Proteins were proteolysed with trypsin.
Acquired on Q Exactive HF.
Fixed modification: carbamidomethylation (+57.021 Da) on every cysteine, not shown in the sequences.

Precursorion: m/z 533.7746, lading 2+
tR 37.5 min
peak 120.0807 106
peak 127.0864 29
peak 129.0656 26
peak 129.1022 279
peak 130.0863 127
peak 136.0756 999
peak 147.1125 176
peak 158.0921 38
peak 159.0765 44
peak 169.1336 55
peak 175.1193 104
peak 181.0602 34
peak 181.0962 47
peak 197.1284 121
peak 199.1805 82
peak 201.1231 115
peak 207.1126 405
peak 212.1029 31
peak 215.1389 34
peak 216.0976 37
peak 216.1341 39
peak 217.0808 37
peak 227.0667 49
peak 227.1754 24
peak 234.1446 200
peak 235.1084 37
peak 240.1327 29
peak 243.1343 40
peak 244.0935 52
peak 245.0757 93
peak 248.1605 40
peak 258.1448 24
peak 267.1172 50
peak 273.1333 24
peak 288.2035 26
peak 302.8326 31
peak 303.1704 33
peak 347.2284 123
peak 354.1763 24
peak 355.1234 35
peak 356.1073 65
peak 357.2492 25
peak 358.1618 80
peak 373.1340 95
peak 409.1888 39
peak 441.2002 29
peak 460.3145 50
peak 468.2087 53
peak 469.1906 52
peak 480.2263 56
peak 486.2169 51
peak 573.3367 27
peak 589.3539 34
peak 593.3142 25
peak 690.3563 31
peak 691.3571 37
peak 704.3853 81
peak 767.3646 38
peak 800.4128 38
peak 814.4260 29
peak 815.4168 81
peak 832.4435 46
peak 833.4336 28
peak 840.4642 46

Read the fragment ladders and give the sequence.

The precursor at m/z 533.7746, charge 2+, has a neutral mass of 1065.535 Da.

Starting from water plus a proton (19.018), the y series reads from the C-terminus:
y1 147.1125: +128.0947 = K
y2 234.1446: +87.0321 = S
y3 347.2284: +113.0838 = L/I
y4 460.3145: +113.0861 = L/I
y5 589.3539: +129.0394 = E
y6 704.3853: +115.0314 = D
y7 832.4435: +128.0582 = Q
Taking the last y ion from MH+ leaves 234.10 = a mass that would fit A + Y, or F + S, or H + P

So far the sequence reads (234.10 Da)QDELLSK, with masses in place of the unread parts. Mass does not tell L from I, so L stands for either.

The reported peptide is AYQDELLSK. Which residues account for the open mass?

Gap 234.10 -> AY (234.100)
The peptide's calculated mass is 1065.534 Da.

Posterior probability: 0.99
Fragment matches:
147.1125 → y1
234.1446 → y2
347.2284 → y3
460.3145 → y4
589.3539 → y5
704.3853 → y6
832.4435 → y7
235.1084 → b2
129.1022 → y1-H2O
130.0863 → y1-NH3
216.1341 → y2-H2O
814.4260 → y7-H2O
815.4168 → y7-NH3
207.1126 → a2
199.1805 → LL-CO internal
201.1231 → LS internal
215.1389 → EL-CO internal
216.0976 → QD-CO internal
217.0808 → DE-CO internal
227.0667 → DE-H2O internal
227.1754 → LL internal
243.1343 → EL internal
244.0935 → QD internal
245.0757 → DE internal
355.1234 → QDE-H2O internal
358.1618 → DEL internal
373.1340 → QDE internal
486.2169 → QDEL internal
136.0756 → Imm-Y